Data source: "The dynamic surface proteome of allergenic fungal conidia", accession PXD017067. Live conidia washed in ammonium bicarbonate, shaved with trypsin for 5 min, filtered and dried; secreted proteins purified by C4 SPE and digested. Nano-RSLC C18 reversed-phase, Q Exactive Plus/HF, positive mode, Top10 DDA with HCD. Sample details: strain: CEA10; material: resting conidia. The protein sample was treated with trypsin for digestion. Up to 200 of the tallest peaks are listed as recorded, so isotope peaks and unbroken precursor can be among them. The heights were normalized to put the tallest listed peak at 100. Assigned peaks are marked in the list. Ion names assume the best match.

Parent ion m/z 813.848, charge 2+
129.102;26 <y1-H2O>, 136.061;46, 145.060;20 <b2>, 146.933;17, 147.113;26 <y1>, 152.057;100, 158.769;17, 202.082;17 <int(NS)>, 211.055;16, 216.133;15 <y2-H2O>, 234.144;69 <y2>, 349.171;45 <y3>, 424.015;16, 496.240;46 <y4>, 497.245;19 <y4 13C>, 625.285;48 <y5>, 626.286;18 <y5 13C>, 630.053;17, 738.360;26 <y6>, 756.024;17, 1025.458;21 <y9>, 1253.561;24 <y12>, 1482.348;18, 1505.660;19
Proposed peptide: SGNDGGNSAEIEFDSK (very high)
Calculated mass: 1625.6805 Da; Neutral mass: 1625.681 Da; Peptide ends: one end was not made by the enzyme